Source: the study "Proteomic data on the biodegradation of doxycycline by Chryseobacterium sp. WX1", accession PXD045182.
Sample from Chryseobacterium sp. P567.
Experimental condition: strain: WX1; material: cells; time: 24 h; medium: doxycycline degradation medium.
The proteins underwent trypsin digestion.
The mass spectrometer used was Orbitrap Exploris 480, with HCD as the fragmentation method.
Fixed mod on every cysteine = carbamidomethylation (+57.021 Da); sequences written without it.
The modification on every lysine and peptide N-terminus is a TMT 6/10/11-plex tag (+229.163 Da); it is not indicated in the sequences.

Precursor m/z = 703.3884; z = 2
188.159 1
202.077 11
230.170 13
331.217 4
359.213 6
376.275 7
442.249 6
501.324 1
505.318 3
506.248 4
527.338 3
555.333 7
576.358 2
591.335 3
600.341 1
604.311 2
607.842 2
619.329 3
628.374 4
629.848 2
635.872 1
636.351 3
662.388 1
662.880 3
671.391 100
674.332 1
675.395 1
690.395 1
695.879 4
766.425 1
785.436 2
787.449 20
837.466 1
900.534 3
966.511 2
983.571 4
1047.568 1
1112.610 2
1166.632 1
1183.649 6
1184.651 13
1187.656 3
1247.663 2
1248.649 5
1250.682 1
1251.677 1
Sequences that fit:
1. EM(+15.99)LPNAEK [0.99]
Chemical formula: C55[13C]8H106N12[15N]2O19S
Monoisotopic mass: 1404.7688 Da
Mass error: -4.7 ppm
Explained intensity: 71%
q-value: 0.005
Peaks accounted for: 376.275 y(1), 505.318 y(2), 576.358 y(3), 690.395 y(4), 787.449 y(5), 900.534 y(6), 1047.568 y(7), 359.213 b(1), 506.248 b(2), 619.329 b(3), 983.571 y(7)-CH4SO, 442.249 b(2)-CH4SO, 555.333 b(3)-CH4SO, 766.425 b(5)-CH4SO, 837.466 b(6)-CH4SO, 966.511 b(7)-CH4SO, 331.217 a(1), 591.335 a(3), 671.391 p-CH4SO²⁺, 230.170 intact tag